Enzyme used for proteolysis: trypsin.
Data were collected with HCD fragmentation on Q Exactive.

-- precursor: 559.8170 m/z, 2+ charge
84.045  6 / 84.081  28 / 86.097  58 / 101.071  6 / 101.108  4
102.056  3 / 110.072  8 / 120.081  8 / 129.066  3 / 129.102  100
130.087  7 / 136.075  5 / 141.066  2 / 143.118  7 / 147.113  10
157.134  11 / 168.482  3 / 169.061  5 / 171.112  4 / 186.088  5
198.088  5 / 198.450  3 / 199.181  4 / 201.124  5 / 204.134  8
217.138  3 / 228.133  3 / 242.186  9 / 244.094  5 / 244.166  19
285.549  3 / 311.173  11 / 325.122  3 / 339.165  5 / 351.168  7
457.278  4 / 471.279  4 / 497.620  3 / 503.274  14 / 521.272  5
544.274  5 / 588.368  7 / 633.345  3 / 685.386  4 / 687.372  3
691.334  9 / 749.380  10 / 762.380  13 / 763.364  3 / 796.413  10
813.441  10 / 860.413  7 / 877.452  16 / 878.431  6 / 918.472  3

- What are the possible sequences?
  IKQDLGLM(ox)GK
How sure: secure
Other candidates: none found

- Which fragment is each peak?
    147.11 y1
  204.13 y2
  351.17 y3
  521.27 y5
  749.38 y7
  877.45 y8
  503.27 y9^2+
  242.19 b2
  129.10 y1-H2O
  130.09 y1-NH3
  457.28 y5-CH4SO
  685.39 y7-CH4SO
  813.44 y8-CH4SO
  860.41 y8-NH3
  84.05 Q-NH3 immonium
  84.08 K-NH3 immonium
  86.10 L/I immonium
  101.07 Q immonium
  101.11 K immonium

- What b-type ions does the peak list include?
  b2.

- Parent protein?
  Glycerol-3-phosphate cytidylyltransferase (tagD, B0M984, Anaerostipes caccae), residues 123 to 132.

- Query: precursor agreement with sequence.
  A theoretical m/z of 559.8155 puts the error at +2.6 ppm.

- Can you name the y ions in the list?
  y1, y2, y3, y5, y7, y8 and y9.